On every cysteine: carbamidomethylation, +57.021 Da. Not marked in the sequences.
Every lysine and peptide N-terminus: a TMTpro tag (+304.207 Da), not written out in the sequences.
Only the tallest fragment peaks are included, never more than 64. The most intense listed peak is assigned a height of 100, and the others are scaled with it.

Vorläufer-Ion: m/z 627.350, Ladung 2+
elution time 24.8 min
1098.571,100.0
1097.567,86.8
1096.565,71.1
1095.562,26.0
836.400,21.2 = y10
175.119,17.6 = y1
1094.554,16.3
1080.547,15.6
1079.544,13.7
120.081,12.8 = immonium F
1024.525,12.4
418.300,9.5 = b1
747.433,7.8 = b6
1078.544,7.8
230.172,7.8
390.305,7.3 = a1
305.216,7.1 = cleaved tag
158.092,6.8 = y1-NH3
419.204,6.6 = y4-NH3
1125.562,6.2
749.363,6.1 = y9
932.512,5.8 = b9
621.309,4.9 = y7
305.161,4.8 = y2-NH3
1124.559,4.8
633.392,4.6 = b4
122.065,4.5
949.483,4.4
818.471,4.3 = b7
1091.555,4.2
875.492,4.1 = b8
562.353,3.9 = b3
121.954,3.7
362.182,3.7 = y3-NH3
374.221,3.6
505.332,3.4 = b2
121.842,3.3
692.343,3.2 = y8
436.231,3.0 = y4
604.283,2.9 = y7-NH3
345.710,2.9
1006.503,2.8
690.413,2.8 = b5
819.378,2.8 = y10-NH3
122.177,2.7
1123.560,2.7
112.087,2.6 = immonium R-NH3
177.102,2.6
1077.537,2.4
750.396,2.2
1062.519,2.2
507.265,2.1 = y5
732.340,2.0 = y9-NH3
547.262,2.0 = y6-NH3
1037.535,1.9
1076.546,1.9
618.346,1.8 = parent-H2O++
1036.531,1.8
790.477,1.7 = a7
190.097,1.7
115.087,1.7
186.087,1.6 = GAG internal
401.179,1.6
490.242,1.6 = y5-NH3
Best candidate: LSGAGGAGGFR
Reliability: confident, 99%
PTMs: only the fixed ones
Formula: C48[13C]7H89N15[15N]2O16
Calculated mass: 1252.6849 Da
Cleavages seen: 10 of 10
From protein: Alpha-internexin (INA, Q16352)
Residues: 29-39
Measured neutral mass: 1252.685 Da
Order not fixed by the main ion series: none

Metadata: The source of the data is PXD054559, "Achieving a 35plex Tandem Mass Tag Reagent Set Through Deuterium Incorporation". Sample origin: Homo sapiens. The sample: material: cells. The peptides result from digestion with trypsin. The method of fragmentation was HCD.